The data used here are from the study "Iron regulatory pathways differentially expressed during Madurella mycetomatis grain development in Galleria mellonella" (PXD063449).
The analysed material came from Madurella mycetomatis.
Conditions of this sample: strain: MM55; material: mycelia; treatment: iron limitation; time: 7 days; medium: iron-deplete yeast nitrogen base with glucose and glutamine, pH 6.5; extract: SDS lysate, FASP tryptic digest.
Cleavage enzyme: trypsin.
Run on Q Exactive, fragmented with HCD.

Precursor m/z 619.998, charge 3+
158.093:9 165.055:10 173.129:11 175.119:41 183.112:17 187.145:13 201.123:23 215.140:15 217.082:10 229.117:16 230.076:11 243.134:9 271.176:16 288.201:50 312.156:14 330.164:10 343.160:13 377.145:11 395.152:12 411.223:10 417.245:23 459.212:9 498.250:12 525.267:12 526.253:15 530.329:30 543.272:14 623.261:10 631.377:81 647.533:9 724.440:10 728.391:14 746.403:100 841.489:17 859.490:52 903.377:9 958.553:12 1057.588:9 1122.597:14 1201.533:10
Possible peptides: {"LSLDNLDEVLDTLELR": "99%"}
Calculated mass: 1856.9731 Da | Explained intensity: 82% | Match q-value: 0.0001 | Protein match: Translation initiation factor RLI1 (MMYC01_206112, A0A175VZZ2)
Peak identities:
158.093,y1-NH3
173.129,a2
175.119,y1
183.112,b2-H2O
187.145,internal TL-CO
201.123,b2
215.140,internal TL
217.082,internal DT
229.117,internal LD
230.076,internal DN
243.134,internal LE
271.176,y2-NH3
288.201,y2
312.156,internal LDT-H2O
330.164,internal LDT
343.160,internal LDN
411.223,b4-H2O
417.245,y3
525.267,b5-H2O
526.253,b5-NH3
530.329,y4
543.272,b5
631.377,y5
728.391,y6-H2O
746.403,y6
859.490,y7
958.553,y8